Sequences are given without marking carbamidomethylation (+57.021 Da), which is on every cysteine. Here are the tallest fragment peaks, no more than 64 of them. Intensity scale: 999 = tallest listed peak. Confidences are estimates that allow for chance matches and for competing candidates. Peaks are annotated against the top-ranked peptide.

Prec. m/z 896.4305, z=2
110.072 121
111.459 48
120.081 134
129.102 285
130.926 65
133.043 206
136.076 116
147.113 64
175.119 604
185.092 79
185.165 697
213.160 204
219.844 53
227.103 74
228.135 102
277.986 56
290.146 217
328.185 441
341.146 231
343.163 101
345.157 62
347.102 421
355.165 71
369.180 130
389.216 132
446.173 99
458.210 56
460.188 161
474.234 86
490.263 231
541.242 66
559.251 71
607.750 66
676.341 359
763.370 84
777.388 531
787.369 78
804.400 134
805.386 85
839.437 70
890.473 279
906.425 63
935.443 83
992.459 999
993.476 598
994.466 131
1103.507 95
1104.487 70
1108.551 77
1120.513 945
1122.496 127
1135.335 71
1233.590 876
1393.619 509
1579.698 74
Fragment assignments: 175.119 is y1, 290.146 is y2, 389.216 is y3, 490.263 is y4, 676.341 is y5, 804.400 is y6, 935.443 is y7, 992.459 is y8, 1120.513 is y9, 1233.590 is y10, 1393.619 is y11, 1579.698 is y13, 213.160 is b2, 328.185 is b3, 559.251 is b5, 787.369 is y6-NH3, 1103.507 is y9-NH3, 541.242 is b5-H2O, 185.165 is a2, 345.157 is internal ACL, 347.102 is internal DAC, 446.173 is internal VDAC, 460.188 is internal DACL, 133.043 is immonium C(cam)
Sequence: IVDACLQGMQWTVDR
Confidence in the match: 0.99
Mods: only the fixed ones
Calculated monoisotopic mass: 1790.8444 Da
Backbone bonds with an ion: 13 of 14
Order taken from the database: I1-V2

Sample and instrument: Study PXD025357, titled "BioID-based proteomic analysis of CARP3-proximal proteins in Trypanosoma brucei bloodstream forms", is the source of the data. The biological source of the sample is Trypanosoma brucei. Conditions of this sample: material: cells; time: bloodstream form. For digestion, trypsin was used. Which instrument? Q Exactive. Multiply charged fragments may be listed at their singly charged m/z, since the data were charge-deconvoluted.